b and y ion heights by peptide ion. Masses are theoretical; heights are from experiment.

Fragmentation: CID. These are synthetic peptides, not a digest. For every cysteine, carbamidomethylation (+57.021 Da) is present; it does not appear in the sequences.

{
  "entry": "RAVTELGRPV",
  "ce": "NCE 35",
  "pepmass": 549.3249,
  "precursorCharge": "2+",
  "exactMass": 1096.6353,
  "ions": [[215.139,150,"y2"],[228.146,40,"b2"],[327.214,80,"b3"],[364.208,10,"b7^2+"],[371.240,20,"y3"],[428.262,280,"y4"],[442.259,1000,"b8^2+"],[471.274,30,"y9^2+"],[490.785,160,"b9^2+"],[541.346,770,"y5"],[557.304,230,"b5"],[670.388,160,"y6"],[727.410,150,"b7"],[771.436,80,"y7"],[870.504,100,"y8"],[883.511,60,"b8"],[941.541,160,"y9"]]
}

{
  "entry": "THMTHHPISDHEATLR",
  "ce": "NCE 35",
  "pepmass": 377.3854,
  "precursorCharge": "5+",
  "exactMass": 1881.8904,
  "ions": [[175.119,90,"y1"],[195.129,30,"y3^2+"],[239.114,60,"b2"],[249.111,20,"b6^3+"],[288.203,70,"y2"],[295.169,50,"y5^2+"],[304.634,30,"b5^2+"],[310.154,1000,"y8^3+"],[319.157,30,"b8^3+"],[348.168,20,"b9^3+"],[363.698,150,"y6^2+"],[370.154,70,"b3"],[380.200,20,"y10^3+"],[386.510,50,"b10^3+"],[389.251,190,"y3"],[421.212,20,"y7^2+"],[421.690,60,"b7^2+"],[425.886,120,"y11^3+"],[432.196,270,"b11^3+"],[460.288,250,"y4"],[464.728,820,"y8^2+"],[471.202,110,"b4"],[475.211,70,"b12^3+"],[478.232,50,"b8^2+"],[498.890,40,"b13^3+"],[505.255,40,"y13^3+"],[521.748,100,"b9^2+"],[532.572,20,"b14^3+"],[569.796,90,"y10^2+"],[579.261,100,"b10^2+"],[589.330,70,"y5"],[608.261,120,"b5"],[647.791,10,"b11^2+"]]
}

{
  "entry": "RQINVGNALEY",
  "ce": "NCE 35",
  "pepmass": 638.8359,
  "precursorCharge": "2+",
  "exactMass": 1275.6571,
  "ions": [[182.081,10,"y1"],[311.124,100,"y2"],[391.717,10,"b7^2+"],[398.251,70,"b3"],[424.208,60,"y3"],[427.236,200,"b8^2+"],[483.778,200,"b9^2+"],[495.245,30,"y4"],[512.294,90,"b4"],[548.299,1000,"b10^2+"],[609.288,20,"y5"],[611.362,260,"b5"],[666.309,90,"y6"],[668.384,30,"b6"],[765.378,60,"y7"],[782.427,100,"b7"],[853.464,260,"b8"],[879.421,50,"y8"],[966.548,560,"b9"],[1095.591,90,"b10"]]
}

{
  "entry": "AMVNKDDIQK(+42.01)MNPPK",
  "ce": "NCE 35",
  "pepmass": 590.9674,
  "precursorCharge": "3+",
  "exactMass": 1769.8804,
  "ions": [[203.085,50,"b2"],[244.166,50,"y2"],[302.153,40,"b3"],[341.218,410,"y3"],[378.707,50,"y6^2+"],[387.676,60,"b7^2+"],[416.196,30,"b4"],[442.737,180,"y7^2+"],[444.218,40,"b8^2+"],[455.261,100,"y4"],[499.279,120,"y8^2+"],[508.247,150,"b9^2+"],[544.291,20,"b5"],[556.792,20,"y9^2+"],[586.302,70,"y5"],[614.306,20,"y10^2+"],[658.820,80,"b11^2+"],[659.318,40,"b6"],[678.353,20,"y11^2+"],[715.842,990,"b12^2+"],[735.375,250,"y12^2+"],[756.407,180,"y6"],[764.368,70,"b13^2+"],[774.345,50,"b7"],[784.909,1000,"y13^2+"],[812.895,70,"b14^2+"],[850.429,20,"y14^2+"],[884.466,70,"y7"],[887.429,140,"b8"],[997.550,10,"y8"],[1015.488,30,"b9"]]
}

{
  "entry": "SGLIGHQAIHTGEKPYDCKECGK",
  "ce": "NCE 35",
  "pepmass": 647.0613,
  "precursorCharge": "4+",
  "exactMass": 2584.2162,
  "ions": [[258.145,160,"b3"],[364.165,40,"y3"],[371.229,40,"b4"],[372.537,20,"b11^3+"],[382.706,40,"b8^2+"],[391.170,250,"y6^2+"],[428.250,30,"b5"],[448.684,20,"y7^2+"],[493.208,50,"y4"],[507.778,130,"b10^2+"],[509.607,10,"b15^3+"],[524.566,30,"y13^3+"],[530.215,20,"y8^2+"],[558.301,110,"b11^2+"],[563.962,90,"b16^3+"],[565.309,90,"b6"],[570.252,140,"y14^3+"],[578.742,230,"y9^2+"],[586.812,70,"b12^2+"],[602.304,140,"b17^3+"],[607.947,40,"y15^3+"],[631.626,50,"y16^3+"],[651.333,20,"b13^2+"],[655.648,10,"b18^3+"],[674.312,50,"y17^3+"],[693.368,30,"b7"],[698.346,30,"b19^3+"],[707.310,20,"y11^2+"],[715.381,30,"b14^2+"],[719.998,340,"y18^3+"],[735.821,120,"y12^2+"],[739.005,1000,"y19^3+"],[741.360,70,"b20^3+"],[764.405,80,"b8"],[776.700,560,"y20^3+"],[781.333,130,"y6"],[786.345,320,"y13^2+"],[794.704,20,"b21^3+"],[814.395,100,"y21^3+"],[833.402,30,"y22^3+"],[854.875,160,"y14^2+"],[877.489,130,"b9"],[896.360,50,"y7"],[902.952,210,"b17^2+"],[911.417,30,"y15^2+"],[946.935,70,"y16^2+"],[1010.964,50,"y17^2+"],[1014.548,20,"b10"],[1059.423,20,"y8"],[1156.476,70,"y9"]]
}

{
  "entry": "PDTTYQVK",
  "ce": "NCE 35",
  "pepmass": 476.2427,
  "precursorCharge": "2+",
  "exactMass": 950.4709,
  "ions": [[147.113,70,"y1"],[213.087,330,"b2"],[246.181,70,"y2"],[314.135,130,"b3"],[370.203,30,"y6^2+"],[374.240,70,"y3"],[415.182,100,"b4"],[427.716,60,"y7^2+"],[537.303,270,"y4"],[578.246,50,"b5"],[638.351,250,"y5"],[706.304,80,"b6"],[739.398,1000,"y6"],[805.373,120,"b7"],[854.425,410,"y7"]]
}

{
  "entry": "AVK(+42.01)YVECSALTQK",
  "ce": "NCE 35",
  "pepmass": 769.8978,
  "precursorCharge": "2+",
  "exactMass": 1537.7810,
  "ions": [[275.171,50,"y2"],[324.190,40,"y6^2+"],[341.218,410,"b3"],[376.219,480,"y3"],[404.205,10,"y7^2+"],[446.715,30,"b7^2+"],[468.726,20,"y8^2+"],[489.303,250,"y4"],[490.231,30,"b8^2+"],[504.282,160,"b4"],[518.261,10,"y9^2+"],[525.750,60,"b9^2+"],[560.340,130,"y5"],[582.292,70,"b10^2+"],[599.792,50,"y10^2+"],[603.350,290,"b5"],[632.816,80,"b11^2+"],[647.372,280,"y6"],[684.845,1000,"y11^2+"],[696.845,50,"b12^2+"],[732.393,140,"b6"],[734.379,150,"y12^2+"],[807.403,260,"y7"],[892.423,190,"b7"],[936.445,520,"y8"],[979.455,100,"b8"],[1035.514,420,"y9"],[1050.492,320,"b9"],[1163.577,650,"b10"],[1198.577,730,"y10"],[1264.624,130,"b11"],[1368.683,50,"y11"],[1392.683,100,"b12"]]
}